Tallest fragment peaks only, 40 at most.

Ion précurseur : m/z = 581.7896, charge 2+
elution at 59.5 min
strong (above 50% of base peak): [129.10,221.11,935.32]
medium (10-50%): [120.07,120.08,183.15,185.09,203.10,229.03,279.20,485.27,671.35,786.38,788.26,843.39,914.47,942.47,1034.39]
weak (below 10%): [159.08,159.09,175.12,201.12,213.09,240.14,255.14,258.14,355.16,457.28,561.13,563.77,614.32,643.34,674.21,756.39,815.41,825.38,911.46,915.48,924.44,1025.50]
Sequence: KENIWDGVTT (near certain, 99%)
Chemical formula: C51H79N13O18
Mass error: -1.7 ppm
Matched intensity: 42%
Cleavages seen: 7 of 9
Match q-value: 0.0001
Protein's organism: Homo sapiens
Measured neutral mass: 1161.565 Da
Fragment ions: 120.07 y1, 159.09 immonium W, 203.10 y2-H2O, 221.11 y2, 240.14 b2-H2O, 258.14 b2, 355.16 b3-NH3, 457.28 a4, 485.27 b4, 671.35 b5, 786.38 b6, 825.38 b7-H2O, 843.39 b7, 914.47 a8, 942.47 b8, 1025.50 b9-H2O

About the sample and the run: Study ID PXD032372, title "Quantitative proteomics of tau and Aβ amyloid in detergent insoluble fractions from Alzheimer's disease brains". Sampled organism(s): Homo sapiens. Experimental condition: material: frontal cortex; clinical group: Alzheimer's disease. Digestion of the proteins employed Lys-N. MS/MS on Orbitrap Eclipse, fragmentation by HCD.